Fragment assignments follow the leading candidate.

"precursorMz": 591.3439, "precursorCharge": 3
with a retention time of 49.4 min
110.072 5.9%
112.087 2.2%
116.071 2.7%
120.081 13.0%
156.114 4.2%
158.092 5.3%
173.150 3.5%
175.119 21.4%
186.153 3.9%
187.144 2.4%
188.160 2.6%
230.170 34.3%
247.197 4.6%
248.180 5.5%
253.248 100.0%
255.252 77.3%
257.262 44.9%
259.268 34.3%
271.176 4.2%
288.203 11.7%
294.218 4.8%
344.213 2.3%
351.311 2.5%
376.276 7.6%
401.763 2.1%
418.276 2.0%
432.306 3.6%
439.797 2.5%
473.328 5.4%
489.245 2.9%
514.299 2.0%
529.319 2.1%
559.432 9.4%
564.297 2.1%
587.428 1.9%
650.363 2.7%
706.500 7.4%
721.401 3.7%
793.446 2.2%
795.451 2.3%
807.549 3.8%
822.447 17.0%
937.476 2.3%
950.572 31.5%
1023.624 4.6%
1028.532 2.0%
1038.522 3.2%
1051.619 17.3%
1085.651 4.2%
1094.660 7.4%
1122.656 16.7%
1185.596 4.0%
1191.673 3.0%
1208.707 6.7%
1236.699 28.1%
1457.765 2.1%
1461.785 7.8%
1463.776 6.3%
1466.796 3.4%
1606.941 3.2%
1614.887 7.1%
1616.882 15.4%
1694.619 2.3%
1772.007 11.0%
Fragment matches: 175.119 (y1 +R), 288.203 (y2 +L), 650.363 (y5 +NFT), 721.401 (y6 +A), 822.447 (y7 +T), 937.476 (y8 +D), 1038.522 (y9 +T), 1185.596 (y10 +F), 587.428 (b1 +[TMT6plex]-K[TMT6plex]), 294.218 (b1^2+), 418.276 (b3^2+ +FT), 950.572 (b4 +D), 1051.619 (b5 +T), 1122.656 (b6 +A), 1236.699 (b7 +N), 158.092 (y1-NH3), 271.176 (y2-NH3), 1466.796 (b9-H2O), 559.432 (a1), 706.500 (a2), 807.549 (a3), 1023.624 (a5), 1094.660 (a6), 1208.707 (a7), 1772.007 (p), 112.087 (imm. R-NH3), 120.081 (imm. F), 230.170 (tag ion)
Candidates, best first:
#1 [TMT6plex]-K[TMT6plex]FTDTANFTLR (prob. 0.99)
Mods: a TMT 6/10/11-plex tag on the N-terminus and a TMT 6/10/11-plex tag on K1
Chemical formula: C75[13C]8H132N18[15N]2O22
Precursor error: +3.6 ppm
Share of listed intensity explained: 42%
Bond coverage: 9 of 10
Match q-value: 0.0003
Protein's organism: Pisum sativum
Residues whose order the peaks leave open: F8-T9

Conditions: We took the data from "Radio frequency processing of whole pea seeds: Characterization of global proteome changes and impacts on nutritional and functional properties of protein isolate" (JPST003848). Sample source (organism): Lathyrus oleraceus subsp. oleraceus. Experimental condition: material: seed protein isolate. For digestion, trypsin was used. Analysis was carried out on Q Exactive.